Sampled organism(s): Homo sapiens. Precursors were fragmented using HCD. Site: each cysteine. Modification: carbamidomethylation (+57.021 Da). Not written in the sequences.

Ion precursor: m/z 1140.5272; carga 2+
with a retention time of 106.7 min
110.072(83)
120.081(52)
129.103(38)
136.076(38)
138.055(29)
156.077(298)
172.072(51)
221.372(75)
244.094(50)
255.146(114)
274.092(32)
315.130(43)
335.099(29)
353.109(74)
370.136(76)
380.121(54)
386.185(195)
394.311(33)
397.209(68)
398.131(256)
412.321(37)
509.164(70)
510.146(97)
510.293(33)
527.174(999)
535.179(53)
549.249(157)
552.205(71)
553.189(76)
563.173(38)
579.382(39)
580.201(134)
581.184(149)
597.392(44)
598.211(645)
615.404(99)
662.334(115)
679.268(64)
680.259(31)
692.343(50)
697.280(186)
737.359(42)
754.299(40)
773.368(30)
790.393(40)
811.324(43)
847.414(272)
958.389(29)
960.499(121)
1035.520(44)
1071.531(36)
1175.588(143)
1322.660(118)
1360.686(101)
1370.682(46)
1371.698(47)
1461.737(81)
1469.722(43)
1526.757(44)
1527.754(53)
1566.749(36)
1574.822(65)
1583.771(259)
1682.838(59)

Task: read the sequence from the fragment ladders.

The precursor ion (m/z 1140.5272, charge 2+) has a neutral mass of 2279.040 Da.

Here is the y series, read from the C-terminus and starting from water plus a proton (19.018):
y1 156.077: +137.059 = H
y2 255.146: +99.069 = V
y3 386.185: +131.039 = M
y4 549.249: +163.064 = Y
y5 662.334: +113.085 = L/I
y6 790.393: +128.059 = Q
y7 847.414: +57.021 = G
y8 960.499: +113.085 = L/I
y10 1175.588: +215.089 = a mass that would fit N + T, or Q + S
y11 1322.660: +147.072 = F
y12 1469.722: +147.062 = F
y13 1526.757: +57.035 = G
y14 1583.771: +57.014 = G
y15 1682.838: +99.067 = V
MH+ - last y ion: 597.21 = unidentified residues

With a proton (1.007) as the starting point, the b ladder from the N-terminus reads:
b(n) 398.131: +397.124 = unidentified residues
b(n) 527.174: +129.043 = E
b(n) 598.211: +71.037 = A
b(n) 697.280: +99.069 = V
b(n) 754.299: +57.019 = G
b(n) 811.324: +57.025 = G
b(n) 958.389: +147.065 = F

From these steps alone: {397.124}EAVGGFF{215.089}LGQLYMVH. Leu and Ile weigh the same, so both are written L.

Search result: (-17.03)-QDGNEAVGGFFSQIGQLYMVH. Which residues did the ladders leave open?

- (-17.03)-QDGN: calculated 397.123, observed 397.124
- SQ: calculated 215.091, observed 215.089
Whole peptide: calculated 2279.032 Da, measured 2279.040.

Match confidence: secure
Annotation:
- 110.072: imm H
- 120.081: imm F
- 136.076: imm Y
- 156.077: y1
- 172.072: internal GN
- 244.094: internal NE
- 255.146: y2
- 315.130: internal NEA
- 370.136: a4
- 380.121: b4-18
- 386.185: y3
- 398.131: b4
- 509.164: b5-18
- 510.146: b5-17
- 527.174: b5
- 549.249: y4
- 580.201: b6-18
- 581.184: b6-17
- 598.211: b6
- 662.334: y5
- 679.268: b7-18
- 680.259: b7-17
- 697.280: b7
- 754.299: b8
- 773.368: y6-17
- 790.393: y6
- 811.324: b9
- 847.414: y7
- 958.389: b10
- 960.499: y8
- 1071.531: y9-17
- 1175.588: y10
- 1322.660: y11
- 1469.722: y12
- 1526.757: y13
- 1527.754: y13 isotope
- 1566.749: y14-17
- 1583.771: y14
- 1682.838: y15